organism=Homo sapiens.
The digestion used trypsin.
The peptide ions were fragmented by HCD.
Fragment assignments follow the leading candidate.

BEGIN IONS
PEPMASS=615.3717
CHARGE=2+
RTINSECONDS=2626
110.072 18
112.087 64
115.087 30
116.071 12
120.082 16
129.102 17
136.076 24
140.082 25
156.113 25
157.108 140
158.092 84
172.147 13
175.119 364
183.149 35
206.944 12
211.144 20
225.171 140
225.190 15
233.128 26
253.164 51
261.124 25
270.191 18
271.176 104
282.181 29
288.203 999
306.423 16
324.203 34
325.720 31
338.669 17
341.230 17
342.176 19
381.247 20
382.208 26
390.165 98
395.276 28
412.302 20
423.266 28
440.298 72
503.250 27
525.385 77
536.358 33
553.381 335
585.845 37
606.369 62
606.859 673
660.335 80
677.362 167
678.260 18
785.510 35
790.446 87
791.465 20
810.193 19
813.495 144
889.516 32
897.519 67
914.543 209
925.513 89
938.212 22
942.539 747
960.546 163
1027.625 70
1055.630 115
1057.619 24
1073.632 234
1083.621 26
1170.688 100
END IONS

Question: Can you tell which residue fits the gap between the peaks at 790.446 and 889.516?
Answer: The gap amounts to 99.070; the matching residue is valine (V) at residue mass 99.068.

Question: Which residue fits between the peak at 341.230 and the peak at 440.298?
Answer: For a gap of 99.068, the match is valine (V), with residue mass 99.068.

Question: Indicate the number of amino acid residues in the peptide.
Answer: Residues: 10.

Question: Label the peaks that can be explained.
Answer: imm. R-NH3 112.087; imm. Y 136.076; y1-H2O+ 157.108; y1-NH3+ 158.092; y1+ 175.119; LP-CO internal 183.149; LP internal 211.144; PY-CO internal 233.128; b2-NH3+ 253.164; PY internal 261.124; b2+ 270.191; y2-NH3+ 271.176; y2+ 288.203; b3-NH3+ 324.203; b6++ 325.720; b3+ 341.230; AVLP internal 381.247; PYE internal 390.165; a4+ 412.302; b4-NH3+ 423.266; b4+ 440.298; LPYE internal 503.250; a5+ 525.385; b5-NH3+ 536.358; b5+ 553.381; prec-H2O++ 606.369; prec-NH3++ 606.859; y5-NH3+ 660.335; y5+ 677.362; y6+ 790.446; b7+ 813.495; y7+ 889.516; a8+ 914.543; b8-NH3+ 925.513; b8+ 942.539; y8+ 960.546; a9+ 1027.625; b9+ 1055.630; y9+ 1073.632

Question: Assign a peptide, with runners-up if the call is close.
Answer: RLAVLPYELR, near certain

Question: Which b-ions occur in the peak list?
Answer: b2, b3, b4, b5, b6, b7, b8 and b9.

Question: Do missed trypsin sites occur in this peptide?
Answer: Yes, 1: after R1.

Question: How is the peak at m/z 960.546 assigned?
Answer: Ion: y8+. m/z: 960.546. Corresponds to the last 8 residues (AVLPYELR), charge 1+.

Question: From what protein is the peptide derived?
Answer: RNA-binding protein NOB1 (NOB1, Q9ULX3), residues 45 to 54.